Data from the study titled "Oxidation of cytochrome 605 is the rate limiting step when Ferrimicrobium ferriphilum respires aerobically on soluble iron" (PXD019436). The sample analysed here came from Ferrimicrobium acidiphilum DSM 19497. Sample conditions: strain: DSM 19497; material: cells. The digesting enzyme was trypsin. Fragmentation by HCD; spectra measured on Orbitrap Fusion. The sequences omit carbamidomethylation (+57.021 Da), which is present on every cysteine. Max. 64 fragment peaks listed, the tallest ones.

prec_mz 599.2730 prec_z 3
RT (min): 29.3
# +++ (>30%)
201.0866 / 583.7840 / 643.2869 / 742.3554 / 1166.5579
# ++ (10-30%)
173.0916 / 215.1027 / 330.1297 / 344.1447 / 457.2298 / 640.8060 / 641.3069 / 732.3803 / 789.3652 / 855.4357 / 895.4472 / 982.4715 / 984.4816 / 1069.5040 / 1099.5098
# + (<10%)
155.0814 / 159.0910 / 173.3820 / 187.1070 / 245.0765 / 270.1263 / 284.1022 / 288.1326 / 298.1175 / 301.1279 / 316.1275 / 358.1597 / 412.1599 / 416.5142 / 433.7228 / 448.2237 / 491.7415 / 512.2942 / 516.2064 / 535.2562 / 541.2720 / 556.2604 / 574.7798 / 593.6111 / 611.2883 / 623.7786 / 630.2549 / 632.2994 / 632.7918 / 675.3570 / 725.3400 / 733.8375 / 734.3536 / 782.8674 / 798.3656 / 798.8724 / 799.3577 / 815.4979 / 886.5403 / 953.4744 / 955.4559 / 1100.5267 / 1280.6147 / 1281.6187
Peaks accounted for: {"y10++": 583.7840, "y10+": 1166.5579, "b2+": 201.0866, "y11++ iso1": 641.3069, "y11++": 640.8060, "a2+": 173.0916, "y6+": 732.3803, "y8+": 982.4715, "y9+": 1069.5040, "y7+": 895.4472, "b3+": 330.1297, "y13-H2O++": 789.3652, "imm. W": 159.0910, "internal WN": 301.1279, "internal EW-H2O": 298.1175, "y4+": 512.2942, "y13++ iso1": 798.8724, "y12++": 733.8375, "y8++": 491.7415, "y13++": 798.3656, "y11-NH3++": 632.2994, "y10-H2O++": 574.7798, "y11+ iso1": 1281.6187, "internal EW-CO": 288.1326, "internal EW": 316.1275, "b4+": 516.2064, "y9++": 535.2562, "b5+": 630.2549, "y5+": 675.3570, "y7++": 448.2237, "y11+": 1280.6147, "y12-NH3++": 725.3400}
Best match: AEEWNPSSYGYHLSR (99%)
Mods: none | Matched intensity: 55% | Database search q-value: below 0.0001 | Species: Ferrimicrobium acidiphilum | Measured neutral mass: 1794.797 Da | Order not fixed by the main ion series: A1-E2, H12-R15
Probably co-isolated: VDELVSSMYR (2+), giving b2+ 215.1027, b3+ 344.1447, b4+ 457.2298, y5+ 643.2869, y6+ 742.3554, y7+ 855.4357, y8+ 984.4816, y9+ 1099.5098